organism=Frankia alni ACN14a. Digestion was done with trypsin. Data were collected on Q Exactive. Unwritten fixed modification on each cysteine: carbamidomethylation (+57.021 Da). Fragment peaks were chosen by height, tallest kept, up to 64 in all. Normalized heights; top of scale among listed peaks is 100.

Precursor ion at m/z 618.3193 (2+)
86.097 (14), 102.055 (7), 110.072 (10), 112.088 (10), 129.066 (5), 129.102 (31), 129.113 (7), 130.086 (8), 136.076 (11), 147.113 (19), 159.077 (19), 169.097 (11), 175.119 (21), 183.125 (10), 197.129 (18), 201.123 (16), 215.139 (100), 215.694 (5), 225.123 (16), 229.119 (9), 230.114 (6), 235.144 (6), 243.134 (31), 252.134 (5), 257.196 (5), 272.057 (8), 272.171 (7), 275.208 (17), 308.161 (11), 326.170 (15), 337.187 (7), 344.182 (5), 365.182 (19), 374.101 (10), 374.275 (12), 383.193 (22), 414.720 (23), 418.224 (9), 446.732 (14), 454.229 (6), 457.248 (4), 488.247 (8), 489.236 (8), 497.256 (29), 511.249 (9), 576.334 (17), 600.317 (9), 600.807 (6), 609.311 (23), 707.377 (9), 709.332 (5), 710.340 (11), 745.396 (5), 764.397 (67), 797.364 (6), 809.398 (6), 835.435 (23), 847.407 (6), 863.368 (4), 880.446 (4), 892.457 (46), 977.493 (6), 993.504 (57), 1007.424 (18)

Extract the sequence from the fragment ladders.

In neutral form, the 2+ precursor at m/z 618.3193 has a mass of 1234.624 Da.

y ladder, starting at 19.018 for water plus a proton, read from the C-terminus:
y1 147.113: +128.095 = K
y2 275.208: +128.095 = K
y3 374.275: +99.067 = V
y5 576.334: +202.059 = tentatively A + M, or D + S, order unknown
y6 707.377: +131.043 = M
y7 764.397: +57.020 = G
y8 835.435: +71.038 = A
y9 892.457: +57.022 = G
y10 993.504: +101.047 = T
MH+ minus the last y ion: 242.13 = tentatively E + L/I, or K + N, order unknown

b ladder, read from the N-terminal end, beginning with a proton (1.007):
b2 243.134: +242.127 = tentatively E + L/I, or K + N, order unknown
b3 344.182: +101.048 = T

That gives <gap 242.127>TGAGM<gap 202.059>VKK; these steps do not settle the rest.

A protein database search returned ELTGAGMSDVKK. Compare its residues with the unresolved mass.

EL accounts for the 242.127 gap (calc. 242.127).
SD accounts for the 202.059 gap (calc. 202.059).
Calculated mass 1234.623 Da; observed 1234.624 Da.

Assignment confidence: 99%
Ion assignments: a2 (215.139), y7 (764.397), y10 (993.504), y9 (892.457), b2 (243.134), y1-H2O (129.102), y10++ (497.256), prec-H2O++ (609.311), y8 (835.435), b4-H2O (383.193), y1 (147.113), int TG (159.077), y5 (576.334), y2 (275.208), b2-H2O (225.123), b3-H2O (326.170), y9++ (446.732), immonium L/I (86.097), y3 (374.275), y8++ (418.224), b6-H2O (511.249), y6 (707.377), y1-NH3 (130.086), y10-H2O++ (488.247), a1 (102.055), int TGA (230.114), b5-H2O (454.229), b3 (344.182), int GA (129.066), y2-H2O (257.196)